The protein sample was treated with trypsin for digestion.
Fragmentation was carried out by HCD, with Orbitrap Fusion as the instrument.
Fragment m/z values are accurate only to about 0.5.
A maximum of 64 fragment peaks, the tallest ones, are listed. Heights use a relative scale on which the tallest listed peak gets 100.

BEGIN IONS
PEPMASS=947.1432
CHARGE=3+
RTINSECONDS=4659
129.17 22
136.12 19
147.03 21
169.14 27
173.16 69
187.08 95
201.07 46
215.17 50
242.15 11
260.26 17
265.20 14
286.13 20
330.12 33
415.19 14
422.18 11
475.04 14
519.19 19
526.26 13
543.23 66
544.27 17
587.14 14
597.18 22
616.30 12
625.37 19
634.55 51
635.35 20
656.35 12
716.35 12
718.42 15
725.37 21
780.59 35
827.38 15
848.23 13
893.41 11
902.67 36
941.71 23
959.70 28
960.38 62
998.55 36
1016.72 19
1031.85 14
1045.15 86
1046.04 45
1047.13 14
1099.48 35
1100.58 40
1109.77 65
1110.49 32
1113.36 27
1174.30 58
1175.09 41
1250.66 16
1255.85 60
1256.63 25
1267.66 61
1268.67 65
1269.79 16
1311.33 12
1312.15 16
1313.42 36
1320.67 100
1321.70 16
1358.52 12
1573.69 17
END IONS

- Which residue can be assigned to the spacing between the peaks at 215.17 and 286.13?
  The match is alanine (A): gap 70.96, residue mass 71.04.

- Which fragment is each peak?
  129.17: y1-H2O, 136.12: imm. Y, 147.03: y1, 187.08: a2, 215.17: b2, 242.15: y2-H2O, 260.26: y2, 286.13: b3, 415.19: b4, 526.26: b5-H2O or y5-NH3, 543.23: y5, 597.18: b6-H2O, 625.37: y13-H2O++, 634.55: y13++, 656.35: y6, 827.38: y8, 893.41: y17++, 998.55: y10, 1031.85: y19++, 1099.48: y11, 1113.36: y20++, 1250.66: y13-NH3, 1267.66: y13, 1313.42: y24++

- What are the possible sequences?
  TLAEEAYFEKDFQPATGNGNLPSVLK
Reliability: 0.99

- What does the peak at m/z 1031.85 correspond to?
  The ion y19++ gives the peak at m/z 1031.85; it corresponds to the last 19 residues (FEKDFQPATGNGNLPSVLK), charge 2+.

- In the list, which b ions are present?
  b2, b3 and b4.

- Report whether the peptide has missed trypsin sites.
  1, C-terminal to K10.

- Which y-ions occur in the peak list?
  y1, y2, y5, y6, y8, y10, y11, y13, y17, y19, y20 and y24.